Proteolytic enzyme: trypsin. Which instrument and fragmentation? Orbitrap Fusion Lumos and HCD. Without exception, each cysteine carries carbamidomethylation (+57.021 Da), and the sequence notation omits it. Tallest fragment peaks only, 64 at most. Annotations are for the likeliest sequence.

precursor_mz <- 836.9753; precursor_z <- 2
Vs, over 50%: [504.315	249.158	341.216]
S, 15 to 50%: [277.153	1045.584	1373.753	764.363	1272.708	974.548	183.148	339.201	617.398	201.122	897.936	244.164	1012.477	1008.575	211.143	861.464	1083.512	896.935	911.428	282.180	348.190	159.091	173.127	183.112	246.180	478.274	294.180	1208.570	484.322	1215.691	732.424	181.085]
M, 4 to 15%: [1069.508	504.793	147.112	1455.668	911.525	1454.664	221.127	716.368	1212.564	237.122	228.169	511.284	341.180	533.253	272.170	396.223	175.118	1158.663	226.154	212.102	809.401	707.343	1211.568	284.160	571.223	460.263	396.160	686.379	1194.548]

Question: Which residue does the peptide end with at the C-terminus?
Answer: Lysine (K).

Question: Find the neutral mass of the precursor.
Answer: From (m/z − 1.00728) × 2 we get 1671.936 Da.

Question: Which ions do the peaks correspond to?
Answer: y1 (147.112), a2 (173.127), b2-H2O (183.112), b2 (201.122), y2-NH3 (277.153), b3-H2O (282.180), y2 (294.180), y4 (504.315), y5 (617.398), y6 (732.424), y7 (861.464), y8 (974.548), y9 (1045.584), y10 (1158.663), y11 (1215.691), y12 (1272.708), y13 (1373.753)

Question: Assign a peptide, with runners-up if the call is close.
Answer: VTVTGGLALEDLPLFK
Estimated confidence: confident

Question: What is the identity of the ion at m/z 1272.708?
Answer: m/z 1272.708 is assigned as y12, that is, the last 12 residues (GGLALEDLPLFK), charge 1+.

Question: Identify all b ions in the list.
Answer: b2.